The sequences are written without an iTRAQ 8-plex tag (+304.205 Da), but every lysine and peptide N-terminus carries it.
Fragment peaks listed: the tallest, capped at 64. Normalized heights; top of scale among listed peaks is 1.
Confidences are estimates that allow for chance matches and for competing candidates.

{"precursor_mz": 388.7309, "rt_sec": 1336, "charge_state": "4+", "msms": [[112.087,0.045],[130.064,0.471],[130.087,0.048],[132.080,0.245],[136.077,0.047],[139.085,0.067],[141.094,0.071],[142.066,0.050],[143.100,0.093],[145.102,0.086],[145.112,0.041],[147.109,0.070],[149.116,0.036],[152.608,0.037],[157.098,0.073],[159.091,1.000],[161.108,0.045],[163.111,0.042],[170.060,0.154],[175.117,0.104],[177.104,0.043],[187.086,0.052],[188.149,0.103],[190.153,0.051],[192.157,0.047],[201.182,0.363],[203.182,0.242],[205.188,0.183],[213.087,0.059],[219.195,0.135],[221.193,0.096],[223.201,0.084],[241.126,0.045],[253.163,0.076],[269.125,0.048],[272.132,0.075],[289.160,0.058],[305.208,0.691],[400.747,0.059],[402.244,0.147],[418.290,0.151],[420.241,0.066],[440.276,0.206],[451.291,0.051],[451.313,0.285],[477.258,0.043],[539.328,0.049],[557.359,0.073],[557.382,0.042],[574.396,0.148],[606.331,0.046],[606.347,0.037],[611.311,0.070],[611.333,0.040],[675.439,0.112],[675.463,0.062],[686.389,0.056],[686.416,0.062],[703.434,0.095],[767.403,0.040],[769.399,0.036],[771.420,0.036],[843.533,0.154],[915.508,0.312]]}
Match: LREPDWK (99%)
Formula: C57[13C]14H114N18[15N]2O18
Monoisotopic mass: 1550.9030 Da
Precursor mass error: -5.5 ppm
Share of listed intensity explained: 39%
Source protein: Calponin-homology (CH) domain-containing protein (SMTN, A0ABI7ZQW0)
Residues: 884-890
Precursor neutral mass: 1550.894 Da
Residues whose order the peaks leave open: none
Peak identities: 451.313 [y1]; 418.290 [b1]; 574.396 [b2]; 703.434 [b3]; 400.747 [b4^2+]; 915.508 [b5]; 557.359 [b2-NH3]; 686.416 [b3-NH3]; 675.439 [a3]; 112.087 [imm R-NH3]; 159.091 [imm W]; 305.208 [whole tag]

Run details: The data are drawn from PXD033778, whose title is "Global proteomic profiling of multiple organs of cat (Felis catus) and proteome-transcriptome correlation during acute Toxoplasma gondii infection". The sample was obtained from Felis catus. The sample: time: 7 days post-infection. Enzyme used for proteolysis: trypsin. Spectra were acquired on TripleTOF 5600.